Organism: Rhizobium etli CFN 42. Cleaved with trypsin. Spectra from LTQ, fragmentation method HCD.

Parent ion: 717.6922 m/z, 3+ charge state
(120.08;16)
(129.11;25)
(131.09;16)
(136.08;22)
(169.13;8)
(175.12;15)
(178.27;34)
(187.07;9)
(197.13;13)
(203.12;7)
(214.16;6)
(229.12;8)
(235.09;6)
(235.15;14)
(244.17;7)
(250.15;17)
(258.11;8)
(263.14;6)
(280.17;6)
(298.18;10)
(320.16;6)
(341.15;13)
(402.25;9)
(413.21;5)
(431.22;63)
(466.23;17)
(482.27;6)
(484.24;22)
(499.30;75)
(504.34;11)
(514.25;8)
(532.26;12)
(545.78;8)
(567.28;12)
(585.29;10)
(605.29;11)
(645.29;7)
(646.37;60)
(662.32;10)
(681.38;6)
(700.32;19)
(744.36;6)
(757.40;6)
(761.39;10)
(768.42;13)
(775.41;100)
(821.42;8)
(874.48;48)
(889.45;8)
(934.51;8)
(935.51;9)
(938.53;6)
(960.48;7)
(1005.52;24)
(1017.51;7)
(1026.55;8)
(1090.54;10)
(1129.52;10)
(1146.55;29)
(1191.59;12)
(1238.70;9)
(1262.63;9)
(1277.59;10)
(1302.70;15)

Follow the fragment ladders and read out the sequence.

The precursor m/z of 717.6922 at charge 3+ translates to a neutral mass of 2150.055 Da.

For the y series, read from the C-terminus and start from water plus a proton (19.018):
y1 175.12: +156.10 = R
y? 402.25: +227.13 = a mass that would fit A + R, or L/I + N, or Q + V
y? 499.30: +97.05 = P
y? 646.37: +147.07 = F
y? 775.41: +129.04 = E
y? 874.48: +99.07 = V
y? 1005.52: +131.04 = M
y? 1191.59: +186.07 = a mass that would fit W, or A + D, or E + G
y? 1262.63: +71.04 = A
From the final y ion to the full peptide (MH+): 888.43 = residues left unassigned

Reading the b ions from the N-terminus, with a proton (1.007) as the start:
b2 263.14: +262.13 = a mass that would fit V + Y
b3 320.16: +57.02 = G
b? 662.32: +342.16 = residues left unassigned
b? 761.39: +99.07 = V
b? 889.45: +128.06 = Q
b? 960.48: +71.03 = A
b? 1017.51: +57.03 = G
b? 1146.55: +129.04 = E
b? 1277.59: +131.04 = M

So far the sequence reads [262.13 Da]G[342.16 Da]VQAGEMVEFP[227.13 Da]R, with masses in place of the unread parts.

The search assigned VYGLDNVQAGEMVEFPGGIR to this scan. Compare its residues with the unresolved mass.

262.13 Da is VY, whose residues add up to 262.132.
342.16 Da is LDN, whose residues add up to 342.154.
227.13 Da is GGI, whose residues add up to 227.127.
Its calculated mass is 2150.047 Da, and the precursor gives 2150.055.

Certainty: confident
Labelled peaks:
120.08	imm. F
136.08	imm. Y
175.12	y1
187.07	int. GE
229.12	int. LD
235.15	a2
250.15	y5^2
258.11	int. AGE
263.14	b2
320.16	b3
402.25	y4
482.27	y5-NH3
499.30	y5
645.29	b6-NH3
646.37	y6
662.32	b6
744.36	b7-NH3
757.40	y7-H2O
761.39	b7
775.41	y7
874.48	y8
889.45	b8
960.48	b9
1005.52	y9
1017.51	b10
1129.52	b11-NH3
1146.55	b11
1191.59	y11
1262.63	y12
1277.59	b12